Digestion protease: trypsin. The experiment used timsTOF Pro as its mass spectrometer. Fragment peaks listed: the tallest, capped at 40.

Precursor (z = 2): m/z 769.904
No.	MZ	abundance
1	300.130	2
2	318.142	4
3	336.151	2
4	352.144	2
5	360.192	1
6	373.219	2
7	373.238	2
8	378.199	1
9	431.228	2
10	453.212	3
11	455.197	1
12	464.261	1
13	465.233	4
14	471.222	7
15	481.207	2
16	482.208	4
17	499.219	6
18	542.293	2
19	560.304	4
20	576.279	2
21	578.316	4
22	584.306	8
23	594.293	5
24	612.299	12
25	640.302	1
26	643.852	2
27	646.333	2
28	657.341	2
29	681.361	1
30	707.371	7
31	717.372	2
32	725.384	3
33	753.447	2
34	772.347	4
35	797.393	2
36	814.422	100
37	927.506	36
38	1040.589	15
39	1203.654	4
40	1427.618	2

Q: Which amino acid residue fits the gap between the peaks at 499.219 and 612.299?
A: It works out to 113.080, which fits leucine or isoleucine (L/I) (residue mass 113.084).

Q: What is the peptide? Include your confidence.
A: FSTYILPAC[Carbamidomethyl]LPTR (99%)

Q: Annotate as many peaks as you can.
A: 814.42: y7 | 927.51: y8 | 1040.59: y9 | 612.30: b5 | 584.31: a5 | 471.22: a4 | 707.37: b6-H2O | 499.22: b4 | 594.29: b5-H2O | 318.14: b3-H2O | 465.23: internal STYI | 1203.65: y10 | 725.38: b6 | 717.37: y6 | 336.15: b3 | 481.21: b4-H2O | 646.33: y5 | 797.39: y7-NH3 | 373.22: y3 | 643.85: y11-H2O++ | 378.20: internal TYI | 360.19: internal TYI-H2O | 464.26: y8++

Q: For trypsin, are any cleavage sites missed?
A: No missed cleavages.